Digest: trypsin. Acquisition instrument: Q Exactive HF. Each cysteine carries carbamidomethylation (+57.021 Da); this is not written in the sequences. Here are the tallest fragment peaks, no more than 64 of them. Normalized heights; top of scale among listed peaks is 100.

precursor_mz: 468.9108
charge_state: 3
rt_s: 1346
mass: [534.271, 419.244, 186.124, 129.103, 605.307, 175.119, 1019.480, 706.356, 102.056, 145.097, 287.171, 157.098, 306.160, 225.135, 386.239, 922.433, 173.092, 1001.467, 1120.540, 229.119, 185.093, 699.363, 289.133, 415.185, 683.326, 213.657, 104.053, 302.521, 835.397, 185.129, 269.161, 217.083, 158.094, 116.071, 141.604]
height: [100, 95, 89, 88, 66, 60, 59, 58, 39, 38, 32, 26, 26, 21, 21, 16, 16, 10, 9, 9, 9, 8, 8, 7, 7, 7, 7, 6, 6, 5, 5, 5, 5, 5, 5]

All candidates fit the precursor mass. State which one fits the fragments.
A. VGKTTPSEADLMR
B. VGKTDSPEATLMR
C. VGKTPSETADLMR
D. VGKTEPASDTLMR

C, VGKTPSETADLMR.

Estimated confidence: 0.99
Fragment matches: 102.056 is E immonium | 104.053 is M immonium | 129.103 is a2 | 145.097 is internal TA-CO | 157.098 is b2 | 158.094 is y1-NH3 | 173.092 is internal TA | 175.119 is y1 | 185.093 is internal PS | 186.124 is internal GK | 217.083 is internal SE | 229.119 is internal DL | 269.161 is internal GKT-H2O | 287.171 is internal GKT | 289.133 is y2-NH3 | 306.160 is y2 | 386.239 is b4 | 415.185 is internal TPSE | 419.244 is y3 | 534.271 is y4 | 605.307 is y5 | 699.363 is b7 | 706.356 is y6 | 835.397 is y7 | 922.433 is y8 | 1001.467 is y9-H2O | 1019.480 is y9 | 1120.540 is y10